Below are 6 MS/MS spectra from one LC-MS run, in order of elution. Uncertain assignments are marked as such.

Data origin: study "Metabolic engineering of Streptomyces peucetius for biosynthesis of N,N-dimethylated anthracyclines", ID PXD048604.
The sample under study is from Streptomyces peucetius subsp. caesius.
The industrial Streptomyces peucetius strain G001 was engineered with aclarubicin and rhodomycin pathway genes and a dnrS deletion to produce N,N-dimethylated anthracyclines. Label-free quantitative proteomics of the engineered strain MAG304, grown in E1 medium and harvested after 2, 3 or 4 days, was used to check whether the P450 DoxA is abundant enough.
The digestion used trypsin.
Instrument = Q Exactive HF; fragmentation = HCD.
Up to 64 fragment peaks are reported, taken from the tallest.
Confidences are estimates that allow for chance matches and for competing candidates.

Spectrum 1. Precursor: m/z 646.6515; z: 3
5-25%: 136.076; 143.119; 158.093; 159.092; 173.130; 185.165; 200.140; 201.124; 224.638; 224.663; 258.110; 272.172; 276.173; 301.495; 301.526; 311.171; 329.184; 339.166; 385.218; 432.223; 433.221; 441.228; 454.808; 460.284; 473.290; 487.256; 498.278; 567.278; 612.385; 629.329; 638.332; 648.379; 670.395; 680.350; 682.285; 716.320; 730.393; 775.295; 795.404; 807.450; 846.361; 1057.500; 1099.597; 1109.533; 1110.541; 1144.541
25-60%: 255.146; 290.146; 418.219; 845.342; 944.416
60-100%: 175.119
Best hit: AKEQVTHSLVYNYN[+0.9840]DR (98%)
PTMs: deamidation on N14
Elemental formula: C84H128N24O29
From protein: Large ribosomal subunit protein bL20 (rplT, A0ABY6I2H7)
Residues: 35-50
Neutral mass: 1936.933 Da
Peak assignments:
mz,ion
175.119,y1
290.146,y2
682.285,y5
845.342,y6
944.416,y7
1057.500,y8
1144.541,y9
200.140,b2
329.184,b3
441.228,b8(2+)
158.093,y1-NH3
311.171,b3-H2O
432.223,b8-H2O(2+)
173.130,internal VT-CO
201.124,internal VT
258.110,internal EQ
136.076,imm(Y)

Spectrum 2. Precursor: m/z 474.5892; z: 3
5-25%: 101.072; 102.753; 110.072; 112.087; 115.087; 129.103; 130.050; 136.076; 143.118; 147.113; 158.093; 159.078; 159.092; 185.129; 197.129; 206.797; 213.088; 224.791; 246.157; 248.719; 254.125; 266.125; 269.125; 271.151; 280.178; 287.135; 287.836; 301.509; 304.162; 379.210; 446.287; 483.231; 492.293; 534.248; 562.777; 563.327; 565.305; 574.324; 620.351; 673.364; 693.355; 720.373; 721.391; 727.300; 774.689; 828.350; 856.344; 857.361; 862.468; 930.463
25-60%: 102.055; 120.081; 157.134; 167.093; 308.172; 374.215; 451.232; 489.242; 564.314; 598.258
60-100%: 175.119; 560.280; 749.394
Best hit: ALLH[+57.0215]AGEIADQAR (90%)
PTMs: carbamidomethylation on H4
Elemental formula: C60H100N20O20
From protein: Dihydrolipoyl dehydrogenase (lpdA, A0ABY6I409)
Residues: 56-68
Neutral mass: 1420.746 Da
Peak assignments:
mz,ion
175.119,y1
246.157,y2
374.215,y3
489.242,y4
560.280,y5
673.364,y6
930.463,y9
562.777,y10(2+)
185.129,b2
492.293,b4
563.327,b5
620.351,b6
749.394,b7
158.093,y1-NH3
157.134,a2
266.125,internal H[+57.0215]A
280.178,internal LH[+57.0215]-CO
308.172,internal LH[+57.0215]
379.210,internal LH[+57.0215]A
101.072,imm(Q)
102.055,imm(E)
110.072,imm(H)
112.087,imm(R-NH3)

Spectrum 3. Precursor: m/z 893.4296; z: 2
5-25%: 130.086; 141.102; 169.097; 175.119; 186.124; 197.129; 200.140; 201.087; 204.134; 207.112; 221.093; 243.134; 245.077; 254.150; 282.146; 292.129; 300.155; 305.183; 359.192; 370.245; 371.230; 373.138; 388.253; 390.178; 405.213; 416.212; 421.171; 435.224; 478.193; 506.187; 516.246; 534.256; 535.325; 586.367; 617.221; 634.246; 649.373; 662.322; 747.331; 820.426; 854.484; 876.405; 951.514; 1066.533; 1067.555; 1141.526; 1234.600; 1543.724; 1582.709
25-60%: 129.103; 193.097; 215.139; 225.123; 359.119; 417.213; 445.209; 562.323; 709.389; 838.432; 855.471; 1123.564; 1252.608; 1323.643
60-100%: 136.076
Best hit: no confident match
Neutral mass: 1784.845 Da

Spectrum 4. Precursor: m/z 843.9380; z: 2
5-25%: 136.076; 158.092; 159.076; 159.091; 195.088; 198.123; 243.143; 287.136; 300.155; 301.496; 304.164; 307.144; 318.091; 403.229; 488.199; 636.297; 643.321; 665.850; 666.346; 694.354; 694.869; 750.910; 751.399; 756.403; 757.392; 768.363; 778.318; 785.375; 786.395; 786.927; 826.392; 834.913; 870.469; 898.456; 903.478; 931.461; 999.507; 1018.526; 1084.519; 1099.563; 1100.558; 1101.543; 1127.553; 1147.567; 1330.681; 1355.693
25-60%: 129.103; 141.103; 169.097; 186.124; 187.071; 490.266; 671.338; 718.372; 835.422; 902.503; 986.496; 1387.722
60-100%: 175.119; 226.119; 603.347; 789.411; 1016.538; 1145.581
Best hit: DALGK[+57.0215]ENIADLSVER (75%)
Neutral mass: 1685.861 Da
Peak assignments:
mz,ion
175.119,y1
304.164,y2
403.229,y3
490.266,y4
603.347,y5
718.372,y6
789.411,y7
902.503,y8
1016.538,y9
1145.581,y10
1330.681,y11
665.850,y11(2+)
1387.722,y12
694.354,y12(2+)
750.910,y13(2+)
187.071,b2
300.155,b3
671.338,b6
785.375,b7
898.456,b8
1084.519,b10
158.092,y1-NH3
287.136,y2-NH3
999.507,y9-NH3
1127.553,y10-H2O
768.363,b7-NH3
159.076,a2
870.469,a8
835.422,precursor-NH3(2+)
243.143,internal GK[+57.0215]
666.346,y11(2+) isotope

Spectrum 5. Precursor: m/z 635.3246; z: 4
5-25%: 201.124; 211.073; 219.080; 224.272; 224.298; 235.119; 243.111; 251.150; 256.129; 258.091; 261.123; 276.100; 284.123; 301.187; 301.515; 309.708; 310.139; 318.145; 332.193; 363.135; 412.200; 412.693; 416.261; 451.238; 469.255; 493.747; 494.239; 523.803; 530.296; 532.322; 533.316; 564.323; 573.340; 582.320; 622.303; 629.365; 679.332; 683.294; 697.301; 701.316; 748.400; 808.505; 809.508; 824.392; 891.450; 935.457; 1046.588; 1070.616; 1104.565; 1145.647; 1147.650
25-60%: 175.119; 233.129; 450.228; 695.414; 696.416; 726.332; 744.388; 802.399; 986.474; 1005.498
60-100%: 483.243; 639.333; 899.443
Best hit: ALKPHLLGSEVMGSMSPYGVGGGHR with an M+1 precursor (90%)
PTMs: none
Elemental formula: C110H177N33O32S2
From protein: N-acetyl-gamma-glutamyl-phosphate reductase (argC, A0ABY6I2N1)
Residues: 182-206
Neutral mass: 2537.269 Da (M+1 peak)
Peak assignments:
mz,ion
175.119,y1
483.243,y5
582.320,y6
639.333,y7
802.399,y8
899.443,y9
450.228,y9(2+)
986.474,y10
493.747,y10(2+)
1046.588,b10
523.803,b10(2+)
1145.647,b11
573.340,b11(2+)
622.303,y7-NH3
564.323,b11-H2O(2+)
1104.565,b23-H2O(2+)
219.080,internal SM
233.129,internal PY-CO
235.119,internal PH
251.150,internal HL
258.091,internal MGS-H2O
261.123,internal PY
276.100,internal MGS
318.145,internal PYG
363.135,internal GSMS

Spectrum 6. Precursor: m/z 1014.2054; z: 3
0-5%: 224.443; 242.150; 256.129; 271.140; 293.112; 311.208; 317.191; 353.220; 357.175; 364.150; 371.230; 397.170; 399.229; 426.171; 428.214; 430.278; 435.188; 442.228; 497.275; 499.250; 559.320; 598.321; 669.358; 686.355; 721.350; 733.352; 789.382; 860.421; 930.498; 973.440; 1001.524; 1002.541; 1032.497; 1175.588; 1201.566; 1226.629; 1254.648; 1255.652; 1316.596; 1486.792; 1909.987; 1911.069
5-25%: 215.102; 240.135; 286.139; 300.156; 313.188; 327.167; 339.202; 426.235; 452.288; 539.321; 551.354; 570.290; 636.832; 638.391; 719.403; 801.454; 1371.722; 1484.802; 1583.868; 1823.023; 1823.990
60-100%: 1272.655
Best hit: VDALQAAYEAVSPAAVLVPSSAEGK[+57.0215]EIAAR (70%)
Neutral mass: 3039.594 Da
Peak assignments:
mz,ion
317.191,y3
430.278,y4
559.320,y5
801.454,y7
930.498,y8
1001.524,y9
1175.588,y11
1272.655,y12
636.832,y12(2+)
1371.722,y13
686.355,y13(2+)
1484.802,y14
1583.868,y15
1823.023,y18
215.102,b2
286.139,b3
399.229,b4
598.321,b6
669.358,b7
1032.497,b10
1254.648,y12-H2O
1201.566,b12-NH3
371.230,a4
240.135,internal PAA
242.150,internal LQ
256.129,internal SPA
271.140,internal QAA
293.112,internal YE
300.156,internal DAL
313.188,internal ALQ
327.167,internal SPAA
339.202,internal PAAV
364.150,internal AYE
428.214,internal DALQ
435.188,internal AAYE
452.288,internal PAAVL
551.354,internal PAAVLV
1255.652,y12-H2O isotope